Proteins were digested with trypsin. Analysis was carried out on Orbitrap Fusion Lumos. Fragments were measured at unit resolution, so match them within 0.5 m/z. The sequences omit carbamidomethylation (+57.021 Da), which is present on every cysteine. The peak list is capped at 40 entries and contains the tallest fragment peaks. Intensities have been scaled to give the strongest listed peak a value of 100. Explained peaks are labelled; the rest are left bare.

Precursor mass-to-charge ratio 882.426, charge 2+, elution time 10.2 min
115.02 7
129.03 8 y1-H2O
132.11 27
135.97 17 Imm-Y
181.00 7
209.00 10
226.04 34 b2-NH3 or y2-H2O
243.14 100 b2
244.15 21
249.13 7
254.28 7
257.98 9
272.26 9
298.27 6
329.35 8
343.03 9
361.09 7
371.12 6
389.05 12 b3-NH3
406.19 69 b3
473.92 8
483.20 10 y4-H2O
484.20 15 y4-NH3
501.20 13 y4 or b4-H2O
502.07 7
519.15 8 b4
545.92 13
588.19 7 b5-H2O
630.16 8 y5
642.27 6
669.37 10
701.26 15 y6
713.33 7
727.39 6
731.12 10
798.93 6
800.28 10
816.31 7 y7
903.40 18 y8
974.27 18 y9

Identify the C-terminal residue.
Lysine, symbol K.

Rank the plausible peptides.
NQYLSAIASDAEQEPK (confident)